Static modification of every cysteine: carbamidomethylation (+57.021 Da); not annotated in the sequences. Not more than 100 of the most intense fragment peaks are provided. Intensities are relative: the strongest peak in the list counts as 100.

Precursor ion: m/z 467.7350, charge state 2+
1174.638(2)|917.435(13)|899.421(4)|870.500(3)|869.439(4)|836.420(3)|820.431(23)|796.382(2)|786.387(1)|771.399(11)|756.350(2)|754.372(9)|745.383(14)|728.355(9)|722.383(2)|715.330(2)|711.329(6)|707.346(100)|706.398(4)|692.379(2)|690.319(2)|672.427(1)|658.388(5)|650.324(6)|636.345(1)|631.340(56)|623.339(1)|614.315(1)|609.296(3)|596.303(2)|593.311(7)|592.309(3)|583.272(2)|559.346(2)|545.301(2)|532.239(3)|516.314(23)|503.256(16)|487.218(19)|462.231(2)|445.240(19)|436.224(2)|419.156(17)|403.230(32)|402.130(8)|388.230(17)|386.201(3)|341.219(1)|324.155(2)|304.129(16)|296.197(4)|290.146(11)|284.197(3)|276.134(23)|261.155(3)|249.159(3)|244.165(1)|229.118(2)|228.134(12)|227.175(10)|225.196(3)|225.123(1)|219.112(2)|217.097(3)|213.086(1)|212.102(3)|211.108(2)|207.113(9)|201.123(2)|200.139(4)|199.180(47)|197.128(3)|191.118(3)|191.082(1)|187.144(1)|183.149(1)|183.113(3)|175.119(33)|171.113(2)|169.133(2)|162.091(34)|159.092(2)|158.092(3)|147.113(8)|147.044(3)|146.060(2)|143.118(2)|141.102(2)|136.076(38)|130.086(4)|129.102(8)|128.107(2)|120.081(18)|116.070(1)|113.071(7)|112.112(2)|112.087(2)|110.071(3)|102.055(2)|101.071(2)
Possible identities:
- (+26)-YNDLLDR	medium, 80%
Measured neutral mass: 933.455 Da
Matched peaks:
mz,ion
112.09,Imm-R-NH3
136.08,Imm-Y
158.09,y1-NH3
162.09,a1
175.12,y1
276.13,a2
290.15,y2
304.13,b2
386.20,y3-NH3
402.13,b3-NH3
403.23,y3
419.16,b3
516.31,y4
532.24,b4
614.32,y5-NH3
631.34,y5
728.36,y6-NH3
745.38,y6

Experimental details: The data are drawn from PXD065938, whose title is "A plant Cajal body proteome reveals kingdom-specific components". The sample was taken from Nicotiana benthamiana. Experimental condition: material: leaf nuclear fractions and isolated Cajal bodies; extract: fluorescence-activated sorted nuclei and particles, crosslink reversed; method: label-free, Orbitrap Exploris 480, top20 HCD; pooled peak list. enzyme=trypsin. Fragments with a clear isotope pattern were recalculated as singly charged ions.